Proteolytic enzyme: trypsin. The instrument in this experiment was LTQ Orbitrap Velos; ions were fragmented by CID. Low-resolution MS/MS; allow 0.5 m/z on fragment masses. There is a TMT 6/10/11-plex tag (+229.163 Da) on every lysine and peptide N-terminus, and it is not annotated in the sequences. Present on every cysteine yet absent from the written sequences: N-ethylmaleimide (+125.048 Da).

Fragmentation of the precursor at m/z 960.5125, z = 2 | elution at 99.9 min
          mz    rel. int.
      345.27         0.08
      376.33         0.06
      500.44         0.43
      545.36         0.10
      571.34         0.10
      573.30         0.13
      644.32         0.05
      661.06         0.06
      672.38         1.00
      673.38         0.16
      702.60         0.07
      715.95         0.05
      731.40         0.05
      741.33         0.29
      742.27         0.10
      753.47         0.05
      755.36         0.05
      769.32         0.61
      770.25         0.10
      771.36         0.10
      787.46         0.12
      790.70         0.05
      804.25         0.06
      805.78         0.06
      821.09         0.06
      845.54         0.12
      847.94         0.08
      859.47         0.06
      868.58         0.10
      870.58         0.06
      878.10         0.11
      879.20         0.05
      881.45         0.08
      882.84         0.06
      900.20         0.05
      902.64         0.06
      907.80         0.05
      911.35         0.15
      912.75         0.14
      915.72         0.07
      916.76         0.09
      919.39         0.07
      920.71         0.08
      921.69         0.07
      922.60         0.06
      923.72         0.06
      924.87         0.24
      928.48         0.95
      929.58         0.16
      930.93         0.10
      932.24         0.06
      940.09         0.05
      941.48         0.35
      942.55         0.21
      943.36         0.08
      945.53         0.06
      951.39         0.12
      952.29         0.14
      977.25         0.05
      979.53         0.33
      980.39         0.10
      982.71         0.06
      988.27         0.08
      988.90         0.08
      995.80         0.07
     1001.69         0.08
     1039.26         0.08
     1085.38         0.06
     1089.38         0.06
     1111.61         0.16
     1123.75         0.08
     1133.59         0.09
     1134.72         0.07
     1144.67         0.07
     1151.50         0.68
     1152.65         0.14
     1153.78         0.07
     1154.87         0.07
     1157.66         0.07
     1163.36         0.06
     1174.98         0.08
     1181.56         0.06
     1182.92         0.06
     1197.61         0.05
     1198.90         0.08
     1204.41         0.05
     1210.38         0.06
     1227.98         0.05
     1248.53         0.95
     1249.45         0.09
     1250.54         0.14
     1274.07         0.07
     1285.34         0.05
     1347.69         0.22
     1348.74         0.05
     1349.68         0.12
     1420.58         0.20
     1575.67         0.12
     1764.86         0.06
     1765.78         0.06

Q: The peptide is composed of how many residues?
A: Residues: 15.

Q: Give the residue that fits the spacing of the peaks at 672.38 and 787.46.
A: It works out to 115.08, which fits aspartate (D) (residue mass 115.03).

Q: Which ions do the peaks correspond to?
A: 500.44 [y4]; 672.38 [y6]; 787.46 [y7]; 941.48 [y9]; 1151.50 [y11]; 1250.54 [y12]; 1347.69 [y13]; 1575.67 [y14]; 345.27 [b1]; 573.30 [b2]; 769.32 [b4]; 979.53 [b6]; 1133.59 [b8]; 1248.53 [b9]; 1420.58 [b11]; 545.36 [a2]; 741.33 [a4]; 952.29 [prec-NH3^2+]; 673.38 [y6 iso1]; 770.25 [b4 iso1]; 942.55 [y9 iso1]; 980.39 [b6 iso1]; 1152.65 [y11 iso1]; 1249.45 [b9 iso1]; 1348.74 [y13 iso1]

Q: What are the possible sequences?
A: DCPVPLPGDGDLLVR - 99%

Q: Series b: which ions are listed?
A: b1, b2, b4, b6, b8, b9 and b11.